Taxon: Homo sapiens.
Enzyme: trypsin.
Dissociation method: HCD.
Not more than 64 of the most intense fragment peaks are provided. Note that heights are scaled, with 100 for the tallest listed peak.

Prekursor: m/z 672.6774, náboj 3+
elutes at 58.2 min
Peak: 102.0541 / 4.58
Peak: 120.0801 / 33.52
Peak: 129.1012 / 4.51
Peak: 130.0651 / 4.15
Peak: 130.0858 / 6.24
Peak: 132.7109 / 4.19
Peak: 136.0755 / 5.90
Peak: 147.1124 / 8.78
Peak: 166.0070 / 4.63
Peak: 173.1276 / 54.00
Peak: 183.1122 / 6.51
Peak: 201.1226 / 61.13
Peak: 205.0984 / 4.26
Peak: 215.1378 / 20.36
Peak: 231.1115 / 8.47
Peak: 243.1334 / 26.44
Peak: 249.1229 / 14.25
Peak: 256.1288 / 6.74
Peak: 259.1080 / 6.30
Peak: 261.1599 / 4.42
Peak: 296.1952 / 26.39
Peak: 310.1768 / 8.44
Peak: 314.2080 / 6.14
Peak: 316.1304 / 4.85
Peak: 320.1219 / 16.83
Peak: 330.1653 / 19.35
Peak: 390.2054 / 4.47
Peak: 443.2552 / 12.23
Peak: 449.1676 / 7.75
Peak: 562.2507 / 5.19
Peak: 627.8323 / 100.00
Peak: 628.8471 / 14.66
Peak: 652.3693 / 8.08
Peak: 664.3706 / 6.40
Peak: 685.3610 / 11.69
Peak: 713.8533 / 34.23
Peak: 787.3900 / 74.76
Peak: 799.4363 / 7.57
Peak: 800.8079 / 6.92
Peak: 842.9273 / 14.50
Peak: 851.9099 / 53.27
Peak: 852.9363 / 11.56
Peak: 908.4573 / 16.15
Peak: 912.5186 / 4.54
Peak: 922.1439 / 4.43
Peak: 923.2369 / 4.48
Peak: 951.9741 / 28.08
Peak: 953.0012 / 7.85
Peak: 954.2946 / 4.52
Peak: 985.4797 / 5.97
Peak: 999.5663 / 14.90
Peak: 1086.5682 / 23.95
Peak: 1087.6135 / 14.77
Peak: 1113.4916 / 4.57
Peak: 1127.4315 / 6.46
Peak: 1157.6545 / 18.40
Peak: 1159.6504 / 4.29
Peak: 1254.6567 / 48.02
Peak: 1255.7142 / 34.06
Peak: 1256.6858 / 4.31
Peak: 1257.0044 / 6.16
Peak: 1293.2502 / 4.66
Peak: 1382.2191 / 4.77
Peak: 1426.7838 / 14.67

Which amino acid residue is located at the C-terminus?
Lysine, K.

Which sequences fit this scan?
- LSLEFGDPASSLFRWYK, probability 0.99

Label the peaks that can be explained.
102.0541	immonium E
120.0801	immonium F
129.1012	y1-H2O
130.0858	y1-NH3
136.0755	immonium Y
147.1124	y1
173.1276	a2
183.1122	b2-H2O
201.1226	b2
205.0984	internal-FG
215.1378	internal-LE-CO
243.1334	internal-LE
256.1288	internal-PAS
261.1599	internal-LF
296.1952	b3-H2O
310.1768	y2
314.2080	b3
320.1219	internal-FGD
330.1653	internal-SLE
390.2054	internal-LEF
443.2552	b4
449.1676	internal-EFGD
627.8323	y10²⁺
652.3693	y4
685.3610	y11²⁺
713.8533	y12²⁺
787.3900	y13²⁺
799.4363	y5
851.9099	y14²⁺
908.4573	y15²⁺
912.5186	y6
951.9741	y16²⁺
1086.5682	y8
1254.6567	y10

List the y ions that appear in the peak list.
y1, y2, y4, y5, y6, y8, y10, y11, y12, y13, y14, y15 and y16.

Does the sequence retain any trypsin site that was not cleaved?
1 in total, after R14.